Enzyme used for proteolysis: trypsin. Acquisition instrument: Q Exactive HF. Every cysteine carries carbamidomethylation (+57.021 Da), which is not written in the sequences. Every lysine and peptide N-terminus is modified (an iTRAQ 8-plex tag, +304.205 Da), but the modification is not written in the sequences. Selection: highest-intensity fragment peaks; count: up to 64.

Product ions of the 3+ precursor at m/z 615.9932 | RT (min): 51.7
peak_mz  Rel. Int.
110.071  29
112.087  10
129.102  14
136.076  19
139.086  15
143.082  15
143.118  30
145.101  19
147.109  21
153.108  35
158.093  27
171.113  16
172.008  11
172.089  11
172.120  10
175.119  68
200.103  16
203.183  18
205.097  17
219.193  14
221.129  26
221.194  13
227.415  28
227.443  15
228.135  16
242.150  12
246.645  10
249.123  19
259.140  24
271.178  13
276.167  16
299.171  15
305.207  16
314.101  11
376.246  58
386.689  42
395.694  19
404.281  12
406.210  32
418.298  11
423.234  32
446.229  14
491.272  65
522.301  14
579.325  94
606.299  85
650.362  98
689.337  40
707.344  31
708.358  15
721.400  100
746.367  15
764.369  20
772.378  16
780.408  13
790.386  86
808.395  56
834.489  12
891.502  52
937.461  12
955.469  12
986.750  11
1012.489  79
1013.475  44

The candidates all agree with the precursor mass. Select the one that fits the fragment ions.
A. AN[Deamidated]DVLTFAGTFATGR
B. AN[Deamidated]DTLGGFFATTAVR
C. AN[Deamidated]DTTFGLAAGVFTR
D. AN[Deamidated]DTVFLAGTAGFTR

Candidate C. b and y ions matched in the spectrum: 5 for A, 5 for B, 16 for C and 8 for D.

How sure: confident
Peak annotations: y(1) (175.119), y(2) (276.167), y(3) (423.234), y(4) (522.301), y(5) (579.325), y(6) (650.362), y(7) (721.400), y(8) (834.489), y(9) (891.502), b(1) (376.246), b(2) (491.272), b(3) (606.299), b(4) (707.344), b(5) (808.395), b(6) (955.469), b(7) (1012.489), y(1)-NH3 (158.093), y(2)-NH3 (259.140), y(3)-NH3 (406.210), b(4)-H2O (689.337), b(5)-H2O (790.386), b(6)-H2O (937.461), a(5) (780.408), internal AA (143.082), internal GL-CO (143.118), internal GL (171.113), internal AAG (200.103), internal FG (205.097), internal TF-CO (221.129), internal AGV (228.135), internal GLA (242.150), internal TF (249.123), internal AAGV (299.171), Imm-R-NH3 (112.087)